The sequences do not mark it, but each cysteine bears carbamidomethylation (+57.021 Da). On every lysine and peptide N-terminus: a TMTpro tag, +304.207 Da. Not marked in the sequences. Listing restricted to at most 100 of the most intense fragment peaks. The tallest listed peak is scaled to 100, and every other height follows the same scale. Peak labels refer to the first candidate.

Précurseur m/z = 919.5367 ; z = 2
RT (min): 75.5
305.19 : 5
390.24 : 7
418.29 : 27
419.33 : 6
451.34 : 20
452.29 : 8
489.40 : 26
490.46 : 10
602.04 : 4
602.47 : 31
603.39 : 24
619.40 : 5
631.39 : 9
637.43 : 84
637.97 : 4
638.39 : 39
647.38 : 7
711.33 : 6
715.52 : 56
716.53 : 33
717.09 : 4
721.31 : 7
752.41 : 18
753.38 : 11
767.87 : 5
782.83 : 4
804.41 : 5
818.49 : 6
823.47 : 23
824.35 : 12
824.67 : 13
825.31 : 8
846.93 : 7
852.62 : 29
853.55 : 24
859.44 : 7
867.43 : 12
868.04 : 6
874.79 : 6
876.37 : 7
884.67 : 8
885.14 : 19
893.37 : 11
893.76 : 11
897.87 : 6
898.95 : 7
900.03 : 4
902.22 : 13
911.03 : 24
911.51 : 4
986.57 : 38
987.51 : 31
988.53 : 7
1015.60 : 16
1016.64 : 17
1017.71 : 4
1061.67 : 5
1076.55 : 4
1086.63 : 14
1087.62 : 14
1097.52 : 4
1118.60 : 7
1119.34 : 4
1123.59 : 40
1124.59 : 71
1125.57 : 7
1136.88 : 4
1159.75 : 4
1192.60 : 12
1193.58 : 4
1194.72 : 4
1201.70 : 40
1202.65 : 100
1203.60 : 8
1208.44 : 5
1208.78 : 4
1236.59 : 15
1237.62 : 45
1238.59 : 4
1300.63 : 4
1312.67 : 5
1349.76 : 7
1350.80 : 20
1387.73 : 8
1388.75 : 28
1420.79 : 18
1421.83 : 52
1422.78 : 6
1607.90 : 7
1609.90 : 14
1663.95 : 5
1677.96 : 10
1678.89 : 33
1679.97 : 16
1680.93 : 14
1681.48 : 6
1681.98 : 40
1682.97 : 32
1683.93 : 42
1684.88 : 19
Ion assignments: 637.43 (y3); 715.52 (b4); 1123.59 (y7); 1201.70 (b8); 986.57 (y6); 716.53 (b4 13C); 602.47 (b3); 852.62 (b5); 418.29 (b1); 489.40 (b2); 823.47 (y5); 451.34 (y1); 1420.79 (y10); 752.41 (y4); 1015.60 (b6); 1236.59 (y8); 1086.63 (b7); 824.35 (y5 13C); 753.38 (y4 13C); 490.46 (b2 13C); 452.29 (y1 13C); 1387.73 (b10); 1349.76 (y9); 390.24 (a1); 419.33 (b1 13C); 619.40 (y3-H2O)
Best candidate: IALLHYADGEK
Match confidence: high
Monoisotopic mass: 1837.0595 Da; Precursor mass error: -0.3 ppm; Bond coverage: 9 of 10; Neutral mass: 1837.059 Da; Order not shown by the fragments: G9-E10

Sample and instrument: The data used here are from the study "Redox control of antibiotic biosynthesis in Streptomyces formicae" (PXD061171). Source organism: Streptomyces formicae. Sample conditions: material: whole-cell biomass; medium: SFM agar; time: 5 days growth. Protease for the digest: trypsin. Instrument = Orbitrap Eclipse; fragmentation = CID. MS2 resolution: low (0.5 m/z tolerance).